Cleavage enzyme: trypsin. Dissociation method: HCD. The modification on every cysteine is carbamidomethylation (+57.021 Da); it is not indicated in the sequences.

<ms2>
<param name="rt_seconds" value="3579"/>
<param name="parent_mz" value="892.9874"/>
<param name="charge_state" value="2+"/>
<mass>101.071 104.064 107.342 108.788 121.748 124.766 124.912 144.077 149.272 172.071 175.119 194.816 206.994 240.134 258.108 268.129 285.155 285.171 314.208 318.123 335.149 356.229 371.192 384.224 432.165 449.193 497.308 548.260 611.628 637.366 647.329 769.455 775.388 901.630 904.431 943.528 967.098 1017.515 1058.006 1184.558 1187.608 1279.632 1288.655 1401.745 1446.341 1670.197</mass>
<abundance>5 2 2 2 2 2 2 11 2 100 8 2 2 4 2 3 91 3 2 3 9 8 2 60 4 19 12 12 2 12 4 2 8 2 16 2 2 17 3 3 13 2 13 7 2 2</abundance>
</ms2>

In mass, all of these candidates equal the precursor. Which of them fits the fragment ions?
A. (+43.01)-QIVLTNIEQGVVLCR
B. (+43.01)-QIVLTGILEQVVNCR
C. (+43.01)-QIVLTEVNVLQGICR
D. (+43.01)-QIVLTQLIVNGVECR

Result: B, (+43.01)-QIVLTGILEQVVNCR.

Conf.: almost certain
Fragment annotation: 101.071 (imm(Q)) | 144.077 (a(1)) | 172.071 (b(1)) | 175.119 (y(1)) | 258.108 (internal EQ) | 268.129 (b(2)-NH3) | 285.155 (b(2)) | 314.208 (internal VLT) | 318.123 (y(2)-NH3) | 335.149 (y(2)) | 356.229 (a(3)) | 371.192 (internal LEQ) | 384.224 (b(3)) | 432.165 (y(3)-NH3) | 449.193 (y(3)) | 497.308 (b(4)) | 548.260 (y(4)) | 637.366 (b(6)-H2O) | 647.329 (y(5)) | 775.388 (y(6)) | 904.431 (y(7)) | 1017.515 (y(8)) | 1187.608 (y(10)) | 1288.655 (y(11)) | 1401.745 (y(12))